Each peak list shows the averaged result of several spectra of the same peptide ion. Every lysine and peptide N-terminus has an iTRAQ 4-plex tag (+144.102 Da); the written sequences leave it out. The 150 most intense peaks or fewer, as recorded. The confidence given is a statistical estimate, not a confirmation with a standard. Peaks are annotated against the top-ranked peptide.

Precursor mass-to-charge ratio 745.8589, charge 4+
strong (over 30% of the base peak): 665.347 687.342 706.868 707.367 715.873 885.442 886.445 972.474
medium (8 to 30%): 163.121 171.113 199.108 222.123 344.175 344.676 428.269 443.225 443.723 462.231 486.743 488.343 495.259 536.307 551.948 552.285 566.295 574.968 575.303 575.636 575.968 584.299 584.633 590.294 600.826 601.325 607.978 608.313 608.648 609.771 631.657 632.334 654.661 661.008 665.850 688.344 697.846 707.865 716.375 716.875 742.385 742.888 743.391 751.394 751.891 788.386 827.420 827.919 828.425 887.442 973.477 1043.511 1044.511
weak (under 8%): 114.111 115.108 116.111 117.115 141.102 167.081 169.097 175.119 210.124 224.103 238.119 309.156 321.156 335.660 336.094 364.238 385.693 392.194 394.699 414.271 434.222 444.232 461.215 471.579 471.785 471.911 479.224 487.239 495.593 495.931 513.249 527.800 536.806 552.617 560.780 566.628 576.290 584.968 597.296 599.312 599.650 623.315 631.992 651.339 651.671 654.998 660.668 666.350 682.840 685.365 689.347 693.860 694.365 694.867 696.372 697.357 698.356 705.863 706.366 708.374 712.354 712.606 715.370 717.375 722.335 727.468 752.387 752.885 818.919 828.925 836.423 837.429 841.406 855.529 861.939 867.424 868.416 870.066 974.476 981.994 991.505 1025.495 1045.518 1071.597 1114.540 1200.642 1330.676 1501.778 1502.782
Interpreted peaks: 114.111 tag reporter; 115.108 tag reporter; 116.111 tag reporter; 117.115 tag reporter; 141.102 internal PA-CO; 169.097 internal PA; 171.113 internal PT-CO; 175.119 y1; 199.108 internal PT; 335.660 y6-NH3(2+); 336.094 internal S[Phospho]PA; 344.175 y6(2+); 344.676 y6(2+)+i; 364.238 b5(2+); 385.693 y7-H2O(2+); 394.699 y7(2+); 428.269 b6(2+); 434.222 y8-H2O(2+); 443.225 y8(2+); 443.723 y8(2+)+i; 444.232 y8(2+)+2i; 462.231 y4; 471.785 b7(2+); 486.743 y9(2+); 487.239 y9(2+)+i; 488.343 b2; 513.249 y10-H2O(2+); 536.307 b8(2+); 536.806 b8(2+)+i; 590.294 y5; 597.296 y12-H2O(2+); 600.826 b9(2+); 601.325 b9(2+)+i; 665.347 b10(2+); 665.850 b10(2+)+i; 666.350 b10(2+)+2i; 687.342 y6; 688.344 y6+i; 689.347 y6+2i; 706.868 b11-H2O(2+); 707.367 b11-H2O(2+)+i; 707.865 b11-H2O(2+)+2i; 708.374 b11-H2O(2+)+3i; 715.873 b11(2+); 716.375 b11(2+)+i; 716.875 b11(2+)+2i; 717.375 b11(2+)+3i; 727.468 b5; 742.385 b12-H2O(2+); 742.888 b12-H2O(2+)+i; 743.391 b12-H2O(2+)+2i; 751.394 b12(2+); 751.891 b12(2+)+i; 752.387 b12(2+)+2i; 752.885 b12(2+)+3i; 788.386 y7; 836.423 b14-H3PO4(2+); 855.529 b6; 867.424 y8-H2O; 868.416 y8-NH3; 885.442 y8; 886.445 y8+i; 887.442 y8+2i; 972.474 y9; 973.477 y9+i; 974.476 y9+2i; 1025.495 y10-H2O; 1043.511 y10; 1044.511 y10+i; 1045.518 y10+2i; 1071.597 b8; 1114.540 y11; 1200.642 b9; 1501.778 b12; 1502.782 b12+i
What it could be:
#1 AKPAAQSEEETATS[Phospho]PAASPTPQSAER 0.85
#2 AKPAAQSEEETAT[Phospho]SPAASPTPQSAER 0.10
Mods: phosphorylation on S14; Elemental formula: C115[13C]6H199N34[15N]2O49P; Monoisotopic mass: 2979.4066 Da; Source protein: Eukaryotic translation initiation factor 3 subunit B (Eif3b, Q8JZQ9); Residues: 62-87

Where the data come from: The sample was taken from Mus musculus. Method used for fragmentation: HCD.